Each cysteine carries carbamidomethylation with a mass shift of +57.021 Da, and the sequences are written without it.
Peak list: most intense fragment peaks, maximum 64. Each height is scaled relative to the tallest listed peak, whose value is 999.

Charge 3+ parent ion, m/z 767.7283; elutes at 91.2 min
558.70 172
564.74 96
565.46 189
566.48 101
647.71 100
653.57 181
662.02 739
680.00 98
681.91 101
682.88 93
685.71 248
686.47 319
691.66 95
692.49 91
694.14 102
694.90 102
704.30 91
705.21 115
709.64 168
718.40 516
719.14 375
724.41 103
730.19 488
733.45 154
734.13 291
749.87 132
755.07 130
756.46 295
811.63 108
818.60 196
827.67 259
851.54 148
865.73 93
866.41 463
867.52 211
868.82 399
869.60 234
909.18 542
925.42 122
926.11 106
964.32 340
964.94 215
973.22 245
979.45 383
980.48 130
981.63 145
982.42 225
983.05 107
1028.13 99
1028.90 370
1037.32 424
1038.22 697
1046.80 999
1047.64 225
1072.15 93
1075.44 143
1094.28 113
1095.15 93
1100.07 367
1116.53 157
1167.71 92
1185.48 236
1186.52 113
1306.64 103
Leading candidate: LNEQYEHASIHLWDLLEGK(+6.02) (99%)
Modified residues: a heavy SILAC label on K19 | Formula: C98[13C]6H155N27O32 | Error: +4.3 ppm | Matched intensity: 47% | Backbone bonds with an ion: 11 of 18 | Protein match: Caprin-1 (Caprin1, Q60865) | Position in protein: 201-219 | Neutral mass: 2300.163 Da
Matched peaks: y5 565.46, y7 +WD 866.41, y8 +L 979.45, y9 +H 1116.53, y9++ 558.70, y14++ 827.67, y15++ +Y 909.18, y17++ +EQ 1037.32, y18+++ +N 730.19, b10 1185.48, b11++ +H 662.02, b12++ +L 718.40, b13++ +W 811.63, b14++ +D 868.82, b15++ +L 925.42, b17++ +LE 1046.80, y16++ or b16-H2O++ 973.22, y7 M+1 867.52, y8 M+1 980.48, b10 M+1 1186.52

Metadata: Sample from Mus musculus. Sample conditions: strain: TtT/GF; material: cultured cells; silac mix: vehicle (light) and SB431542 TGFβ receptor I inhibitor (heavy); fraction: fraction 5. The proteins underwent trypsin digestion. Instrument | LTQ Orbitrap. Expect fragment mass errors of up to 0.5 m/z.